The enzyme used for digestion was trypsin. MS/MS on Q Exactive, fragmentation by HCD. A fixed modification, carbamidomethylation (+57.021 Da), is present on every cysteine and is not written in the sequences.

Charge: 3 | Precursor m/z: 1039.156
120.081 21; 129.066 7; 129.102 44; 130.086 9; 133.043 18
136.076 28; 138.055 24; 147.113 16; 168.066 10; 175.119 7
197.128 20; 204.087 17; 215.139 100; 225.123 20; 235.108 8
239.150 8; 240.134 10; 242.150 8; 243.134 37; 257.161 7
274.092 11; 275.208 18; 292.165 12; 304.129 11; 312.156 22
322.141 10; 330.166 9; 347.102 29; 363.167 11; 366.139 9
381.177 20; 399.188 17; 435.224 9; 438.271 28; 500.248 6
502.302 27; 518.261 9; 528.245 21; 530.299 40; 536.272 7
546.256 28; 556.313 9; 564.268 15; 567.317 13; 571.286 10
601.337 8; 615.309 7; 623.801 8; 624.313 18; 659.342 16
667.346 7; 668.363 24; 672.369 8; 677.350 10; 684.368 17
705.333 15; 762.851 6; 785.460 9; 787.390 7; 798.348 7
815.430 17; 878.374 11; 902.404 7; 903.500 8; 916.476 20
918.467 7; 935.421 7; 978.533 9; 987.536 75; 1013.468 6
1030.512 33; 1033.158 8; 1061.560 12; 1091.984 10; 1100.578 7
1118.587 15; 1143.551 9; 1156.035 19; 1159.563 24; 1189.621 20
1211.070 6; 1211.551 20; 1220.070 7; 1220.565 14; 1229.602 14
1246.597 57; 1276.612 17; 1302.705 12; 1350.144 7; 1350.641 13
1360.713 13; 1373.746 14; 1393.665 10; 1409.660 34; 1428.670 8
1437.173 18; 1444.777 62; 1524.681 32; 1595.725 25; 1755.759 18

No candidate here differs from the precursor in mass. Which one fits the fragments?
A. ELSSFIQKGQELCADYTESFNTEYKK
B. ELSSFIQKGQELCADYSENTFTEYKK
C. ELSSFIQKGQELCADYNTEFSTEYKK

(B)
The counts of b and y ions that match are 29 for A, 32 for B and 29 for C.

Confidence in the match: 99%
Fragment annotation: a2 = 215.14, y10 = 1246.60, y1-H2O = 129.10, b2 = 243.13, y11 = 1409.66, y8 = 1030.51, y12 = 1524.68, int. CAD = 347.10, imm Y = 136.08, y3 = 438.27, b5-H2O = 546.26, y13 = 1595.73, y5 = 668.36, y9 = 1159.56, b3-H2O = 312.16, imm F = 120.08, y20-NH3^2 = 1211.55, b2-H2O = 225.12, y7 = 916.48, y19^2 = 1156.04, y24^2 = 1437.17, b11^2 = 624.31, imm C(cam) = 133.04, y2 = 275.21, y14 = 1755.76, y21^2 = 1276.61, b4-H2O = 399.19, y6 = 815.43, y1 = 147.11, b6-H2O = 659.34, b10 = 1118.59, b5 = 564.27, y11^2 = 705.33, y20^2 M+1 = 1220.57, y22^2 M+1 = 1350.64, y4 = 567.32, b12 = 1360.71, int. YK = 292.17, int. SSF-H2O = 304.13, int. NTF = 363.17, y14^2 = 878.37, y23^2 = 1393.67, y18^2 = 1091.98, y9-H2O^2 = 571.29, int. SSF = 322.14, b6 = 677.35, y1-NH3 = 130.09, b3 = 330.17, int. LSSF = 435.22, int. IQ = 242.15, y24-NH3^2 = 1428.67, precursor-H2O^3 = 1033.16, int. SF = 235.11, y10^2 = 623.80, b7-H2O = 787.39, b11-H2O^2 = 615.31, a5 = 536.27, int. QK = 257.16, b10-H2O = 1100.58, y20^2 = 1220.07, y22^2 = 1350.14, y12^2 = 762.85, y20-H2O^2 = 1211.07